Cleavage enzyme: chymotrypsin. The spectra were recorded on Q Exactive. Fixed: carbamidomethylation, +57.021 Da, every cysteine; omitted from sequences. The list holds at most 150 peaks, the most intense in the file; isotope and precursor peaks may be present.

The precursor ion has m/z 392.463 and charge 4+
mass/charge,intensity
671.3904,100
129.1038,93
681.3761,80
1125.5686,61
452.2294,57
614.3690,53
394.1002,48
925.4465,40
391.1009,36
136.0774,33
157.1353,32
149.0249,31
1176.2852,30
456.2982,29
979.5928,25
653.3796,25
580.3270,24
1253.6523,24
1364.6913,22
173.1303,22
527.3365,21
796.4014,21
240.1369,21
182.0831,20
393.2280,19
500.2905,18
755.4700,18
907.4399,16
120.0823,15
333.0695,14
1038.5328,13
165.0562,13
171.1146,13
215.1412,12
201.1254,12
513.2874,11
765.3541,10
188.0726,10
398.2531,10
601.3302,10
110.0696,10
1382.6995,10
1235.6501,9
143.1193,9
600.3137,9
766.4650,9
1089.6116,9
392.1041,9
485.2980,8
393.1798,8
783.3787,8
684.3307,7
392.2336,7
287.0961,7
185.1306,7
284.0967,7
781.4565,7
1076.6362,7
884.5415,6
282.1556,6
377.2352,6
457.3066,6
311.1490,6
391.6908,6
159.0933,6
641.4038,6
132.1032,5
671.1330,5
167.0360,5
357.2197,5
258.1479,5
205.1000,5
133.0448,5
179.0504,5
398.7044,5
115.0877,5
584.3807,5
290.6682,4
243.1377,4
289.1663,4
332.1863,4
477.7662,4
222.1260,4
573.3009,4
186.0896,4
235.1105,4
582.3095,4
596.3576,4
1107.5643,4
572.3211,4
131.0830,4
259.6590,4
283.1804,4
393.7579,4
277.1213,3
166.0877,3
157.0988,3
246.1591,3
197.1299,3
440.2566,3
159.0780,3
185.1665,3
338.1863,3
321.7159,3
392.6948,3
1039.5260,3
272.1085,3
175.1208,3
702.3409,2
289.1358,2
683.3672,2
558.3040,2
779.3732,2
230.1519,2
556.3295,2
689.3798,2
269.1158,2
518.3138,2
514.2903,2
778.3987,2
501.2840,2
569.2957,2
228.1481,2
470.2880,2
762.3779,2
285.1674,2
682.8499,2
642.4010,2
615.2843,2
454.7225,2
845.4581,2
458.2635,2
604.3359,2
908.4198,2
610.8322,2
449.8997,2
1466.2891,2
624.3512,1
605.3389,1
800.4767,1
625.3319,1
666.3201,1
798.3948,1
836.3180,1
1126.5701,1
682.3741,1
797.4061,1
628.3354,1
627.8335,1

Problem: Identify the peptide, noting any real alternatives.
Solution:
* ALEKSLEDTKNRY - almost certain

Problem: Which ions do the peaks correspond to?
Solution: y5 681.3761; y9 1125.5686; y3 452.2294; y7 925.4465; Y immonium 136.0774; a2 157.1353; y4 580.3270; y10 1253.6523; y11-H2O 1364.6913; y6 796.4014; y1 182.0831; y7-H2O 907.4399; y8 1038.5328; y11 1382.6995; y10-H2O 1235.6501; b2 185.1306; y4-NH3^2 282.1556; y6^2 398.7044; y4^2 290.6682; y5-H2O^2 332.1863; y9-H2O 1107.5643; y2 338.1863; b10^2 558.3040; y6-NH3 779.3732; y6-H2O 778.3987; y11-H2O^2 682.8499; LEKS internal 458.2635; y7-NH3 908.4198; y9 13C 1126.5701; y5 13C 682.3741; y6 13C 797.4061